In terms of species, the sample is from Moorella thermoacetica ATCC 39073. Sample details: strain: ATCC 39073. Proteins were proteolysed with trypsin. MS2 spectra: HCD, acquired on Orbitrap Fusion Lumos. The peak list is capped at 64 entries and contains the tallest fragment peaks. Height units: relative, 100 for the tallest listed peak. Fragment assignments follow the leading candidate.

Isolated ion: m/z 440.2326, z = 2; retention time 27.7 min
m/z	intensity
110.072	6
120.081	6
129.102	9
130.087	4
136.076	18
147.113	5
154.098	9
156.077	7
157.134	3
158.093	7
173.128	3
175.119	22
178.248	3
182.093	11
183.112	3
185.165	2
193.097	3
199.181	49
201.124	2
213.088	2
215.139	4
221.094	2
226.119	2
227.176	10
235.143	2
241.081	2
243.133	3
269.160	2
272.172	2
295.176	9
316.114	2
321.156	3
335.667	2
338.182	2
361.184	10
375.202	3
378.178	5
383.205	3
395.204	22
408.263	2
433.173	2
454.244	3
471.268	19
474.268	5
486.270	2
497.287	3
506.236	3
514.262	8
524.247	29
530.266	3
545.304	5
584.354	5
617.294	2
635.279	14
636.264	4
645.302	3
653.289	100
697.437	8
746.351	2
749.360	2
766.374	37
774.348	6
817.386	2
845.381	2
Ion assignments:
175.119: y1 +R
338.182: y2 +Y
395.204: y3 +G
524.247: y4 +E
653.289: y5 +E
766.374: y6 +L
227.176: b2 +LL
158.093: y1-NH3
321.156: y2-NH3
378.178: y3-NH3
506.236: y4-H2O
635.279: y5-H2O
636.264: y5-NH3
199.181: a2
193.097: int GY-CO
215.139: int LE-CO
221.094: int GY
243.133: int LE
316.114: int EEG
136.076: imm Y
Shortlist:
* LLEEGYR (prob. 0.99)
Modifications: none | Monoisotopic mass: 878.4498 Da | Bonds covered: 6 of 6 | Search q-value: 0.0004 | Protein match: Uncharacterized protein (Moth_0641, Q2RKS0) | Protein's organism: Moorella thermoacetica